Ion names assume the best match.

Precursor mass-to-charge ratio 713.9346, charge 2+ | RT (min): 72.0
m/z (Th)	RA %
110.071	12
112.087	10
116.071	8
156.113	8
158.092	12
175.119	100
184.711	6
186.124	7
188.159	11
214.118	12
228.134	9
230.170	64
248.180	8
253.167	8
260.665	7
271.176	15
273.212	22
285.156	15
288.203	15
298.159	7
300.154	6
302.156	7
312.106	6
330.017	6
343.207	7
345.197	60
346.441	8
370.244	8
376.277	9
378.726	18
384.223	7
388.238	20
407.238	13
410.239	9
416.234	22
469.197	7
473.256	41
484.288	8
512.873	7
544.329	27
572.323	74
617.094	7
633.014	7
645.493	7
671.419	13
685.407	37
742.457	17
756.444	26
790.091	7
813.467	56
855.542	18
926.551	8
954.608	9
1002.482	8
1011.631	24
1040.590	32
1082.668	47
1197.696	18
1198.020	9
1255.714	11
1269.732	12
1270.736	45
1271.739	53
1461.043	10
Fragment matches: 112.09 immonium R-NH3; 158.09 y1-NH3; 175.12 y1; 186.12 internal-NV-CO; 214.12 internal-NV; 228.13 internal-LN; 230.17 cleaved tag; 271.18 y2-NH3; 285.16 internal-GLN; 288.20 y2; 345.20 b1; 370.24 y3-NH3; 384.22 internal-GLNV; 388.24 a2; 416.23 b2; 473.26 b3; 484.29 y4-NH3; 544.33 a4; 572.32 b4; 671.42 y6; 685.41 b5; 742.46 y7; 756.44 b6; 813.47 b7; 855.54 y8; 926.55 b8; 954.61 y9; 1011.63 y10; 1040.59 b9; 1082.67 y11
Putative IDs:
1) (tmt)-DAGVIAGLNVLR [very strong]
Modifications: a TMT 6/10/11-plex tag on the N-terminus
Molecular formula: C60[13C]4H112N17[15N]O18
Bond coverage: 11 of 11
Measured neutral mass: 1425.855 Da
Order taken from the database: none

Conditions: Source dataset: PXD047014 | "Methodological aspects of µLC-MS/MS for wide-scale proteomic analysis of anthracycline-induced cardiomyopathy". The sample analysed here came from Oryctolagus cuniculus. The sample: strain: New Zealand White; material: left ventricular myocardium; tmt channels: daunorubicin-treated and saline control, 3 animals each. Protease used: trypsin. The instrument in this experiment was Q Exactive; ions were fragmented by HCD.